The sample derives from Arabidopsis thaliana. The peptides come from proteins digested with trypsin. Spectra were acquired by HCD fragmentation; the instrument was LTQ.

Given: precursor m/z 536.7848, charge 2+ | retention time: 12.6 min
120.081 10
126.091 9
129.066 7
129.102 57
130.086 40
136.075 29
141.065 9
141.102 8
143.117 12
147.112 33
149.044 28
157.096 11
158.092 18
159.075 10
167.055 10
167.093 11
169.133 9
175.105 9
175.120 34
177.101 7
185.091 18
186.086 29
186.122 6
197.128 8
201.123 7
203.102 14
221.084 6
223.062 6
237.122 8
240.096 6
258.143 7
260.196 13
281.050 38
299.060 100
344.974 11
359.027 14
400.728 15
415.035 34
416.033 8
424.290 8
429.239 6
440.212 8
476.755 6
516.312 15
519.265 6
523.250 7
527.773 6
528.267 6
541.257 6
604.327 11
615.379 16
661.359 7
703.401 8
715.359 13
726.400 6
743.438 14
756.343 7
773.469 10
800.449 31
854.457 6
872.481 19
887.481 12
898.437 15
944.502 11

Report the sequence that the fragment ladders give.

The 2+ precursor at m/z 536.7848 corresponds to a neutral mass of 1071.555 Da.

y ladder from the C-terminus, baseline water + proton = 19.018:
y1 147.112: +128.094 = K
y2 260.196: +113.084 = L/I
y? 604.327: +344.131 = a gap of unknown composition
y? 703.401: +99.074 = V
y? 800.449: +97.048 = P
y? 887.481: +87.032 = S
y? 944.502: +57.021 = G
Subtract the last y ion from the whole peptide (MH+): 128.06 = A with the terminal +57.02

b ions, from the N-terminus, starting at a proton (1.007):
b1 129.066: +128.059 = A with the terminal +57.02
b2 186.086: +57.020 = G

Reading, N- to C-terminus: (cam)-AGSPV<gap 344.131>LK (unresolved stretches are given as masses). Read L as L or I.

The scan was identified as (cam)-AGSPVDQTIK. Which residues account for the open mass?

DQT accounts for the 344.131 gap (calc. 344.133).
Total: 1071.556 Da calculated, 1071.555 Da from the precursor.

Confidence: probable, 85%
Peaks accounted for:
| m/z | ion |
|---|---|
| 147.112 | y1 +K |
| 260.196 | y2 +I |
| 604.327 | y5 +DQT |
| 703.401 | y6 +V |
| 800.449 | y7 +P |
| 400.728 | y7^2 |
| 887.481 | y8 +S |
| 944.502 | y9 +G |
| 129.066 | b1 +(cam)-A |
| 186.086 | b2 +G |
| 129.102 | y1-18 |
| 130.086 | y1-17 |
| 158.092 | a2 |
| 527.773 | p-18^2 |
| 528.267 | p-17^2 |
| 440.212 | internal PVDQ |
| 541.257 | internal PVDQT |